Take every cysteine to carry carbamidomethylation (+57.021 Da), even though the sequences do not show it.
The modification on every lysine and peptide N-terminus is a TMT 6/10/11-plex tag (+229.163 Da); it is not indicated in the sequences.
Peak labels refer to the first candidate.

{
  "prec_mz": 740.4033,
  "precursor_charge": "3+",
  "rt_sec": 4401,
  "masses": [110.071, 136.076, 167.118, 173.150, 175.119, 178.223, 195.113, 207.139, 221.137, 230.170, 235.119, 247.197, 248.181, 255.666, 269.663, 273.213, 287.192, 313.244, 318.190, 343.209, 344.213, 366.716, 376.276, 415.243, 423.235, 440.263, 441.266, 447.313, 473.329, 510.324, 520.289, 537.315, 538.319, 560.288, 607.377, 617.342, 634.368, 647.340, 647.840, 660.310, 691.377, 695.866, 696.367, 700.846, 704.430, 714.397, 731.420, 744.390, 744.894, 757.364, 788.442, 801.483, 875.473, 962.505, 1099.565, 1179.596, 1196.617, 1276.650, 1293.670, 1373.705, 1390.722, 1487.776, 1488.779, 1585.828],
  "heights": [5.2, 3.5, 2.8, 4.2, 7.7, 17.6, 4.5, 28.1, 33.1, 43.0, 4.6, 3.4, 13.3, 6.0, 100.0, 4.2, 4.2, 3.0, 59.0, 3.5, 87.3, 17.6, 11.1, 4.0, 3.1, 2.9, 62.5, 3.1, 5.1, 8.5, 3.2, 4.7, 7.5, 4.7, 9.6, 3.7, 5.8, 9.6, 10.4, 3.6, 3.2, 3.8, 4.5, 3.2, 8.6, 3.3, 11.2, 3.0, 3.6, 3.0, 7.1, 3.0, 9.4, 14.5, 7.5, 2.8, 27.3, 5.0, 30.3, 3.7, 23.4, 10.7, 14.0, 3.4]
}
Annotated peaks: immonium H at 110.071, int(PP-28) at 167.118, y1 at 175.119, int(PP) at 195.113, whole tag at 230.170, int(PH) at 235.119, b1 at 287.192, y3 at 343.209, b2 at 344.213, y4-17 at 423.235, y4 at 440.263, b3 at 441.266, a4 at 510.324, y5-17 at 520.289, y5 at 537.315, b4 at 538.319, y6-17 at 617.342, y6 at 634.368, y13^2 at 647.340, y13^2 isotope at 647.840, y14^2 at 695.866, y14^2 isotope at 696.367, y7-17 at 714.397, y7 at 731.420, y15^2 at 744.390, b14^2 at 744.894, y8 at 788.442, y9 at 875.473, y10 at 962.505, y11 at 1099.565, y12-17 at 1179.596, y12 at 1196.617, y13-17 at 1276.650, y13 at 1293.670, y14-17 at 1373.705, y14 at 1390.722, y15 at 1487.776, b14 at 1488.779, b15 at 1585.828
Possible sequences: {"GGPPPPPPPPHSSGPPPPPAR": 0.99}
Mods: only the fixed ones; Monoisotopic mass: 2218.1850 Da; Precursor error: +1.4 ppm; Cleavages seen: 18 of 20; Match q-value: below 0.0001; Organism: Mus musculus; Precursor neutral mass: 2218.188 Da

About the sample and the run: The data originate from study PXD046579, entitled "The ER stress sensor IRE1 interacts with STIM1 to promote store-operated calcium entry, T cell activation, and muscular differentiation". Sample: Mus musculus. Phosphoproteomic comparison of IRE1 knockout mouse embryonic fibroblasts with knockout cells re-expressing HA-tagged IRE1, grown in 25 mM glucose medium. Biological replicates of both genotypes were TMT-labelled, pooled and analysed in a single multiplexed run after phosphopeptide enrichment. Sample details: strain: mouse embryonic fibroblasts; material: cells; medium: 25 mM glucose medium; extract: Fe-NTA phosphopeptide enrichment; mixed genotypes: IRE1 knockout and IRE1 knockout with IRE1-HA re-expression. Cleaved with trypsin. Acquired on Orbitrap Fusion Lumos with HCD.